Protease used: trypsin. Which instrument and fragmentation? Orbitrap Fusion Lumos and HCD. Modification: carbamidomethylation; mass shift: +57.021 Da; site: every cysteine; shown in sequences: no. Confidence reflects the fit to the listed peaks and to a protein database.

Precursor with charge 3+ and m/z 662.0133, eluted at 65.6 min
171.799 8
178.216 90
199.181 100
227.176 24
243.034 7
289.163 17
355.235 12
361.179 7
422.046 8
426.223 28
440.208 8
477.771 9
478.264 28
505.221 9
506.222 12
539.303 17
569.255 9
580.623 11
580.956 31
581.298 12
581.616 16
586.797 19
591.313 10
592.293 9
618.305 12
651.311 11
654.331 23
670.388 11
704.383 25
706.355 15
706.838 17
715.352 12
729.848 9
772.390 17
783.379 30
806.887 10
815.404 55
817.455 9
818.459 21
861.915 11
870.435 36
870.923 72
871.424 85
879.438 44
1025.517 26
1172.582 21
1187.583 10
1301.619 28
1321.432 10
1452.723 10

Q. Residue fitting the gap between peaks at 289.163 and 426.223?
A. Observed difference: 137.060. Matching residue: histidine (H). Residue mass: 137.059.

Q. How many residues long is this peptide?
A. Residues: 15.

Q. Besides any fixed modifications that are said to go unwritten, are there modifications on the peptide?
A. Yes. Mods: a diglycine remnant of ubiquitin on K9.

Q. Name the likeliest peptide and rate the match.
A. LIQSLQEFK[GG]EDIHNR, 0.99

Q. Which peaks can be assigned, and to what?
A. {"199.18": "a2+", "871.42": "y13-NH3++ iso1", "870.92": "y13-NH3++", "815.40": "y12++", "879.44": "y13++", "870.44": "y13-H2O++", "783.38": "y6+", "426.22": "y3+", "1301.62": "y9+", "1025.52": "y7+", "227.18": "b2+", "654.33": "y5+", "1172.58": "y8+", "586.80": "y8++", "539.30": "y4+", "706.84": "y10-NH3++", "289.16": "y2+", "715.35": "y10++", "355.24": "b3+", "651.31": "y9++", "806.89": "y12-NH3++"}